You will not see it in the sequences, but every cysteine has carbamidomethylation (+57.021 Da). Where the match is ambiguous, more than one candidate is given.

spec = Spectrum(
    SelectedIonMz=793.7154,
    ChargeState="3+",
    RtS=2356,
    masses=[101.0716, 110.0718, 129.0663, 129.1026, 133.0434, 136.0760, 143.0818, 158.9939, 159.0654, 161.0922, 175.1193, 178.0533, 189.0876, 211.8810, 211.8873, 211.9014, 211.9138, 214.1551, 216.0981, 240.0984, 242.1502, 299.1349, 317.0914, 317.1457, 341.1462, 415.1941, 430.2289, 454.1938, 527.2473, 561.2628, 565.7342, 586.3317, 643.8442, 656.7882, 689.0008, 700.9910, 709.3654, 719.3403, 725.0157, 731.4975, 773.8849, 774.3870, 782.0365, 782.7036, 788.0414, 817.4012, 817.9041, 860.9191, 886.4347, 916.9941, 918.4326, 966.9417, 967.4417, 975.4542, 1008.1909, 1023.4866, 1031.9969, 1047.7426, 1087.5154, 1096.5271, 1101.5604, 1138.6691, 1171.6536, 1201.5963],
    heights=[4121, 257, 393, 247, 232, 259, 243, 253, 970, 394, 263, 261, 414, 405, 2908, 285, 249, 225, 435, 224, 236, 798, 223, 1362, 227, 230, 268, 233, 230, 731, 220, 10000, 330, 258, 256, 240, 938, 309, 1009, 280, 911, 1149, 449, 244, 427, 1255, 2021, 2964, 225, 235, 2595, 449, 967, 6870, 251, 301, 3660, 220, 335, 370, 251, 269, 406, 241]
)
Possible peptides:
- TSQLNDSSEMDPSTQISLNRR, 99%
Molecular formula: C94H159N31O39S
Precursor mass error: +4.7 ppm
Bonds covered: 11 of 20
Peak identities: 175.1193 = y1, 1171.6536 = y10, 586.3317 = y10++, 643.8442 = y11++, 709.3654 = y12++, 773.8849 = y13++, 817.4012 = y14++, 860.9191 = y15++, 918.4326 = y16++, 975.4542 = y17++, 1031.9969 = y18++, 189.0876 = b2, 317.1457 = b3, 430.2289 = b4, 966.9417 = y17-NH3++, 1023.4866 = y18-NH3++, 1087.5154 = y19-NH3++, 299.1349 = b3-H2O, 527.2473 = b5-NH3, 161.0922 = a2, 788.0414 = prec-NH3+++, 214.1551 = int QL-CO, 216.0981 = int SQ, 242.1502 = int QL, 101.0716 = immonium Q, 774.3870 = y13++ M+1, 817.9041 = y14++ M+1, 967.4417 = y17-NH3++ M+1

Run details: The analysed material came from Homo sapiens. Experimental condition: strain: U2OS; material: cells; method: Q Exactive HF; fraction: F3. The protease used was trypsin. MS/MS fragmentation: HCD.